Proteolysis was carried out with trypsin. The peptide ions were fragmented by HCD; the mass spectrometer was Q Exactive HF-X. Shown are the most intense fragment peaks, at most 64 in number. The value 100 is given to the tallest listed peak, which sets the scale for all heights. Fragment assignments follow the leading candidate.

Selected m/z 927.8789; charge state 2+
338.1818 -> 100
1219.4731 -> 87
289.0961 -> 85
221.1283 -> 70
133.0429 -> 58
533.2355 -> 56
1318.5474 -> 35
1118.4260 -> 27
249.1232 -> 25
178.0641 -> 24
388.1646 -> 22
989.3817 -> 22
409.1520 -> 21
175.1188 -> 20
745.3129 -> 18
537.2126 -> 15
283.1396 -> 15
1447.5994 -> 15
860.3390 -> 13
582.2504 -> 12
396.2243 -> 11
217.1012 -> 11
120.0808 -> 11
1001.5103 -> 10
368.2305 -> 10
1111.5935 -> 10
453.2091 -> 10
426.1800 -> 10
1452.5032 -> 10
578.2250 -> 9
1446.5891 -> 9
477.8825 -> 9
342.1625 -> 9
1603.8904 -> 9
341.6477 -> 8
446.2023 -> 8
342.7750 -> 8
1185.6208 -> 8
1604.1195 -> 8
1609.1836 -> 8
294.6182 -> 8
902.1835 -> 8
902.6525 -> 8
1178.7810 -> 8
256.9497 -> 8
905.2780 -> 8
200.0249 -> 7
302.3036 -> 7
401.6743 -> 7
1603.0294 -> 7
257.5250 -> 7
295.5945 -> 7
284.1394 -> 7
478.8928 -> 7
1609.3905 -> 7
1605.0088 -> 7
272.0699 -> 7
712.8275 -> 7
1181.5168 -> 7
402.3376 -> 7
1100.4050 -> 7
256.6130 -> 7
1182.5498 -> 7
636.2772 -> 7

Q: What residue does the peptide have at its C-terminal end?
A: R = arginine.

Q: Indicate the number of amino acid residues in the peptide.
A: Number of residues: 14.

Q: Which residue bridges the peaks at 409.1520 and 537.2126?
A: The observed gap, 128.0606, agrees with the residue mass of glutamine (Q), 128.0586.

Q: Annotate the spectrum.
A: 175.1188 y1 +R | 338.1818 y2 +Y | 453.2091 y3 +D | 582.2504 y4 +E | 745.3129 y5 +Y | 860.3390 y6 +D | 989.3817 y7 +E | 1118.4260 y8 +E | 1219.4731 y9 +T | 1318.5474 y10 +V | 1446.5891 y11 +Q | 249.1232 b2 +TF | 409.1520 b3 +C(cam) | 537.2126 b4 +Q | 636.2772 b5 +V | 1100.4050 y8-H2O | 221.1283 a2 | 289.0961 C(cam)Q internal | 388.1646 C(cam)QV internal | 120.0808 F immonium | 133.0429 C(cam) immonium | 1447.5994 y11 isotope

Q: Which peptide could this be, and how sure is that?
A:
1. TFC(cam)QVTEEDYEDYR (confident)

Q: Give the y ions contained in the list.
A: y1, y2, y3, y4, y5, y6, y7, y8, y9, y10 and y11.

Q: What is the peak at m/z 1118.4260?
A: The peak at m/z 1118.4260 is y8: the last 8 residues (EEDYEDYR), charge 1+.

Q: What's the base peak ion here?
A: The signal at m/z 338.1818 is annotated y2: the last 2 residues (YR), charge 1+.